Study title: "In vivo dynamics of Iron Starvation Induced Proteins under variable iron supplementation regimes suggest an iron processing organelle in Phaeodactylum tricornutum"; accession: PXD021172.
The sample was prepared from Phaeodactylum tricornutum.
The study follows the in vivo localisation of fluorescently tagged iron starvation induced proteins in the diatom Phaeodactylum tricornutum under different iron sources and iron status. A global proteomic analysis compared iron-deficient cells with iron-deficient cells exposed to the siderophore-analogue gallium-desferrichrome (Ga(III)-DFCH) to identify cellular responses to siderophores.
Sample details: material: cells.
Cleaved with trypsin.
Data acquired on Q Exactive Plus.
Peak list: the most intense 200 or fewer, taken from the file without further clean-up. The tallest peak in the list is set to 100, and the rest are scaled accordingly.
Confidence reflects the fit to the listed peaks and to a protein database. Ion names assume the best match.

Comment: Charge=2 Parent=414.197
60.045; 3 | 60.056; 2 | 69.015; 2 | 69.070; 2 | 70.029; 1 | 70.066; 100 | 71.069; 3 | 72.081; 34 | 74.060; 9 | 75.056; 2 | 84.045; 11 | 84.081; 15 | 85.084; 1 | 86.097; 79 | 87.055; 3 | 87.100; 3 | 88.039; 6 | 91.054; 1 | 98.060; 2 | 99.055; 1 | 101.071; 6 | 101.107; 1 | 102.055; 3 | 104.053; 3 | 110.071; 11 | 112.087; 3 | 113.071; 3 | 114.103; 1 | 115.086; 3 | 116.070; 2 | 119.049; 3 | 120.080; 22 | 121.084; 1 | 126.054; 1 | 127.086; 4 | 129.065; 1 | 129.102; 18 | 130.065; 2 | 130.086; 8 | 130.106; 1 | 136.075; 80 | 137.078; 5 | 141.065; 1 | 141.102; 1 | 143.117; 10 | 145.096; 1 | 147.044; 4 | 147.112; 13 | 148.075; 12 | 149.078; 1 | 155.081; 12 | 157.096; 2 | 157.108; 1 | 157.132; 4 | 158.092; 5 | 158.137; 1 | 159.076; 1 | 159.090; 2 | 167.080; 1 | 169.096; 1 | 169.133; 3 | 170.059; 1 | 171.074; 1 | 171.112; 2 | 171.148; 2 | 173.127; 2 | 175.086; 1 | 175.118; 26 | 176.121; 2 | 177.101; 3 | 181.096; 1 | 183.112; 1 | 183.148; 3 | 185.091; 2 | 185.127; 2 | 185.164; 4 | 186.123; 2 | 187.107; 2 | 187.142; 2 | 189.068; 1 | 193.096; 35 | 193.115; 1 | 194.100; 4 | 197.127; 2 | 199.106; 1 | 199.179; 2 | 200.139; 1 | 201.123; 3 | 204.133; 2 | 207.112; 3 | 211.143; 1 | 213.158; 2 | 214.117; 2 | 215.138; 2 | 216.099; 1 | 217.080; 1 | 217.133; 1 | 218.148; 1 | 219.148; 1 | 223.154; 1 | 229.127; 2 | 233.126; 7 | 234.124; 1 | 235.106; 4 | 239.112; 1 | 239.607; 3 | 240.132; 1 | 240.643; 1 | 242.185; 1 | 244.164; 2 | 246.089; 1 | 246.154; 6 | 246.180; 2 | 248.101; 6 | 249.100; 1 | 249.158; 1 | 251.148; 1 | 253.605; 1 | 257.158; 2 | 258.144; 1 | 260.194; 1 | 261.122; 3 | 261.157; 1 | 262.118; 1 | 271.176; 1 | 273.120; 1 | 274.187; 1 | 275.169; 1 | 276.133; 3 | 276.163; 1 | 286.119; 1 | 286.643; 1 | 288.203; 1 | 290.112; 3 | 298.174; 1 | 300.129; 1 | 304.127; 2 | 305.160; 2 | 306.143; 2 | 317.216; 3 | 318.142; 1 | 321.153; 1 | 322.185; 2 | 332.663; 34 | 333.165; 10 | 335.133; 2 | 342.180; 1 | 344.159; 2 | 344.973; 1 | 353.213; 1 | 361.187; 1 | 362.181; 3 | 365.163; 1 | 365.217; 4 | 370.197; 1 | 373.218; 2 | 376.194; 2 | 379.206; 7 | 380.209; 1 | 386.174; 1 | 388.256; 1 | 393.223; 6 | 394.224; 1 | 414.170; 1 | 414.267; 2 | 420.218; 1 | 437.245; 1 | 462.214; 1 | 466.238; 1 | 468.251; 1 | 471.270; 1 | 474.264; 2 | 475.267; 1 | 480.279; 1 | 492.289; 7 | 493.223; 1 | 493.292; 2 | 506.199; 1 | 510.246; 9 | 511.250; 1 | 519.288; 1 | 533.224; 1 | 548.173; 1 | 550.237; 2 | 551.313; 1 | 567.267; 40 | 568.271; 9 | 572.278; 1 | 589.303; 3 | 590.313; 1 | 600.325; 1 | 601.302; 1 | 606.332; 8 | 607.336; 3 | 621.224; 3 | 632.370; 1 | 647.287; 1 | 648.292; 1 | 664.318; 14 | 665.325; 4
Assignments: 175.118 y1 +R, 322.185 y2 +F, 379.206 y3 +G, 510.246 y4 +M, 567.267 y5 +G, 664.318 y6 +P, 332.663 y6++, 261.122 b2 +YP, 318.142 b3 +G, 506.199 b5 +MG, 157.108 y1-H2O, 158.092 y1-NH3, 305.160 y2-NH3, 362.181 y3-NH3, 493.223 y4-NH3, 550.237 y5-NH3, 647.287 y6-NH3, 300.129 b3-H2O, 233.126 a2, 127.086 int. PG-CO, 155.081 int. PG, 189.068 int. GM, 246.089 int. GMG, 286.119 int. PGM, 70.066 Imm-P, 104.053 Imm-M, 112.087 Imm-R-NH3, 120.080 Imm-F, 136.075 Imm-Y, 71.069 Imm-P isotope, 121.084 Imm-F isotope, 137.078 Imm-Y isotope, 176.121 y1 isotope, 333.165 y6++ isotope, 380.209 y3 isotope, 511.250 y4 isotope, 568.271 y5 isotope, 648.292 y6-NH3 isotope, 665.325 y6 isotope
Top candidate: YPGMGFR 0.99
Monoisotopic mass: 826.3796 Da | Bond coverage: 6 of 6 | Measured neutral mass: 826.379 Da